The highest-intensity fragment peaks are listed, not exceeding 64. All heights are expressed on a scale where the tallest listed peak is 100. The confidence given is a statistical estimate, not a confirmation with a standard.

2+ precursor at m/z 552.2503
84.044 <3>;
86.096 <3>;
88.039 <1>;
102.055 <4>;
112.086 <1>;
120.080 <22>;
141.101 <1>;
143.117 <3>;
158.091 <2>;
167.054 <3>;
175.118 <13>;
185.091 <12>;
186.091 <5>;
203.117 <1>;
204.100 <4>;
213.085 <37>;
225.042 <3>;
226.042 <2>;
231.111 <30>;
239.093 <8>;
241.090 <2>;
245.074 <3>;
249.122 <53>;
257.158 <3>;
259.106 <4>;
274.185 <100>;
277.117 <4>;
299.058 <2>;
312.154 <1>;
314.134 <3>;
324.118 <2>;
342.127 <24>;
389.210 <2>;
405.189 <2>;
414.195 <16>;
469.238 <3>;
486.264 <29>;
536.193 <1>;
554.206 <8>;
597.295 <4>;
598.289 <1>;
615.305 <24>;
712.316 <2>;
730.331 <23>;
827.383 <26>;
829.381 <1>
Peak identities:
mz,ion
274.185,y2
249.122,a2
213.085,int. PD
486.264,y4
827.383,y7
615.305,y5
342.127,int. PDE
730.331,y6
120.080,immonium F
414.195,y7++
175.118,y1
185.091,int. PD-CO
554.206,int. PDEPD
597.295,y5-H2O
102.055,a1
259.106,b2-H2O
277.117,b2
257.158,y2-NH3
469.238,y4-NH3
245.074,int. DE
84.044,immonium E-H2O
324.118,int. PDE-H2O
405.189,y7-H2O++
158.091,y1-NH3
389.210,y3
712.316,y6-H2O
312.154,int. PDV
112.086,immonium R-NH3
88.039,immonium D
Peptide call: EFPDEPDVR
Estimated probability: 99%
Lower-ranked matches: none
Share of listed intensity explained: 85%
Cleavages seen: 7 of 8
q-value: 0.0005
Protein: Tyrosine--tRNA ligase (tyrS, A0A0K2GCB0)
Location: 316-324
Species: Nitrospira moscoviensis
Measured neutral mass: 1102.486 Da

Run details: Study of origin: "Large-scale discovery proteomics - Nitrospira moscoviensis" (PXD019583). Material from Nitrospira moscoviensis was analysed. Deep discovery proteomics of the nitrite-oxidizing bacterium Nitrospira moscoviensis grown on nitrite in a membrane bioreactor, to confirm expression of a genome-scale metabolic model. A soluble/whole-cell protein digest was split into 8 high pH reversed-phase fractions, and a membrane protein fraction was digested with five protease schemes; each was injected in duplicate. Proteolysis: trypsin. The measurements were made on Q Exactive.